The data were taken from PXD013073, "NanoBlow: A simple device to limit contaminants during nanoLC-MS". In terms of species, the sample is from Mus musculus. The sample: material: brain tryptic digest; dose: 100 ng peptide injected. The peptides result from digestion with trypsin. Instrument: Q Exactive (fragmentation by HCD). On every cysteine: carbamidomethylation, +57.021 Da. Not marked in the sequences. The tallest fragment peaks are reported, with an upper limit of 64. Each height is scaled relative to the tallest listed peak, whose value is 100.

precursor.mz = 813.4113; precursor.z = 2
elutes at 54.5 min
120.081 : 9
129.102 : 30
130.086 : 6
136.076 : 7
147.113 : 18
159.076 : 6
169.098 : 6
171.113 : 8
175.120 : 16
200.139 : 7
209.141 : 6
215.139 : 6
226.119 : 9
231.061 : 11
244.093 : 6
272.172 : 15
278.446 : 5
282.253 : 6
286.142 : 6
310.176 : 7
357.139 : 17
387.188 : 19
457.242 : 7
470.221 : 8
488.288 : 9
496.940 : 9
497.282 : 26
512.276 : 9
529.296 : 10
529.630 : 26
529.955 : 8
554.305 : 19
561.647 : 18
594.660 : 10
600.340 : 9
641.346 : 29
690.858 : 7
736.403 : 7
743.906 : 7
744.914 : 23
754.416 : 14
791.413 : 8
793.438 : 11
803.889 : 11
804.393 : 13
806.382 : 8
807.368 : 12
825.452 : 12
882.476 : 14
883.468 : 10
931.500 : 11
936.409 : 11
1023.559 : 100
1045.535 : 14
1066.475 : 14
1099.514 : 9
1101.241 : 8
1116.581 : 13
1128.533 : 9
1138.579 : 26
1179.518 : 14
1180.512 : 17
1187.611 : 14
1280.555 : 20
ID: ESTGLDPTALSPANPR [0.99]
Mods: none | Molecular formula: C68H112N20O26 | Precursor mass error: +1.5 ppm | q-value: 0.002 | Source protein: Membrane-associated phosphatidylinositol transfer protein 3 (Pitpnm3, Q3UHE1) | Taxon: Mus musculus
What each peak is: 175.120 y1; 272.172 y2; 286.142 internal-GLD; 357.139 b4-H2O; 387.188 internal-TGLD; 470.221 b5-H2O; 512.276 y10^2+; 554.305 y5; 641.346 y6; 736.403 y7-H2O; 754.416 y7; 804.393 p-H2O^2+; 825.452 y8; 1023.559 y10; 1138.579 y11